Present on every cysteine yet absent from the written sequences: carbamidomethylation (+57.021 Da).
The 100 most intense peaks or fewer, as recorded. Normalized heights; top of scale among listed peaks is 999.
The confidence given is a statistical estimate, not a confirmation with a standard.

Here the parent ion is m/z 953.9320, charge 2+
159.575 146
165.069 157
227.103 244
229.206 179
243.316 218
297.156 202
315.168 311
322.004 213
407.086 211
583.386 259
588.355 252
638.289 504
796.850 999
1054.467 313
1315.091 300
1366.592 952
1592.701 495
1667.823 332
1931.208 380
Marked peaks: 638.29 (y(6)) | 1054.47 (y(10)) | 1592.70 (y(15)) | 796.85 (y(15)(2+)) | 315.17 (b(4)) | 1366.59 (b(14)) | 297.16 (b(4)-18) | 227.10 (int PE)
Assignment: GVGTPEPTNSAEEPEHAAN
Estimated probability: 60%

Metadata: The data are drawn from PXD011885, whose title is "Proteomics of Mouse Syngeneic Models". This one is from Mus musculus. Sample conditions: strain: A20; tumor type: B cell lymphoma; extract: membrane-enriched fraction. The protease here was trypsin. For these measurements the instrument was Q Exactive and fragmentation was done by HCD.